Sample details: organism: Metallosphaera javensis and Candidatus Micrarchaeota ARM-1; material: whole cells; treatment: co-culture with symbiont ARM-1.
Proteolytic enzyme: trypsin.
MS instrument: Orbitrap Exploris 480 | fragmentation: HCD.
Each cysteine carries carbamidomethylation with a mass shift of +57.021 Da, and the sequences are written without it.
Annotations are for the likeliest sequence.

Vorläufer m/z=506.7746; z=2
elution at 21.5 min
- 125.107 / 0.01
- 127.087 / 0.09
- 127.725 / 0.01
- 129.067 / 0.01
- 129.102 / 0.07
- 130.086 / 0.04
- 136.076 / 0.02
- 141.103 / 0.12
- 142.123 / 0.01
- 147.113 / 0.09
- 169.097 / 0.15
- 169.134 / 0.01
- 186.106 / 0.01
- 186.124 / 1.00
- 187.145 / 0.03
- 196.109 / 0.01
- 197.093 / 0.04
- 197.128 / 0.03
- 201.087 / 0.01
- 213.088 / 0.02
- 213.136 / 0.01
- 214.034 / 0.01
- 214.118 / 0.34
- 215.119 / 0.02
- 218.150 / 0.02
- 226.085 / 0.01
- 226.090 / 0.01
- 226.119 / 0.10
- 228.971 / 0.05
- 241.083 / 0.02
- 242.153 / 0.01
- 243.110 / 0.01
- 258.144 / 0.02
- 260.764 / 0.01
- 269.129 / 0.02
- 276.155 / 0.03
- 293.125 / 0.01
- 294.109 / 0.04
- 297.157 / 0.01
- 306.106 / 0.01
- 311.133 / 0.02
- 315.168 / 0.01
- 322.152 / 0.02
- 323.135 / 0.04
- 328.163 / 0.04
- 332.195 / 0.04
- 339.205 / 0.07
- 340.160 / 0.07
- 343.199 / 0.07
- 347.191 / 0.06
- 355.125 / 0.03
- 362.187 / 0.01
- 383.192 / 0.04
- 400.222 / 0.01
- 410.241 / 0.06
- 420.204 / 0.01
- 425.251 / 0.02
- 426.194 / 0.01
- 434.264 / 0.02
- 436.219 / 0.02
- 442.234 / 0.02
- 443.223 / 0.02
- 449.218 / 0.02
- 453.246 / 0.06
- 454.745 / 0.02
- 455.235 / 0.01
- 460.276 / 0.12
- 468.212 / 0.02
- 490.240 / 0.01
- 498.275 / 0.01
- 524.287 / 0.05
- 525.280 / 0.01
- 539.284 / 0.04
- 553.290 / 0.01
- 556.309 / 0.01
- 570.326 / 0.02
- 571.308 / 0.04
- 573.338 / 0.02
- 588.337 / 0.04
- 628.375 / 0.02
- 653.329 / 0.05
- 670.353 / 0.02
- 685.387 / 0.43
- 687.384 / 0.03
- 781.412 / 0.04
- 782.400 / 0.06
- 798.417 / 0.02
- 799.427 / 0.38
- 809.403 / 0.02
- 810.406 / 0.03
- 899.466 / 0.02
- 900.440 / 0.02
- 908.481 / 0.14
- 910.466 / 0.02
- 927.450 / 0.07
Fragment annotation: {"129.102": "y1-H2O", "130.086": "y1-NH3", "147.113": "y1", "186.124": "a2", "196.109": "b2-H2O", "197.093": "b2-NH3", "201.087": "internal-AE", "214.118": "b2", "226.119": "internal-PQ", "258.144": "y2-H2O", "276.155": "y2", "311.133": "b3-NH3", "328.163": "b3", "339.205": "internal-PQL", "340.160": "internal-NPQ", "343.199": "y6++", "347.191": "y3", "400.222": "y7++", "410.241": "internal-PQLA", "453.246": "internal-NPQL", "460.276": "y4", "539.284": "internal-PQLAE", "570.326": "y5-H2O", "571.308": "y5-NH3", "588.337": "y5", "685.387": "y6", "781.412": "y7-H2O", "782.400": "y7-NH3", "799.427": "y7"}
Top hit: NVNPQLAEK, firm
Calculated mass: 1011.5349 Da
Precursor mass error: -0.3 ppm
Cleavages seen: 7 of 8
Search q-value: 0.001
Observed mass: 1011.535 Da
Residues the ladder does not order: N1-V2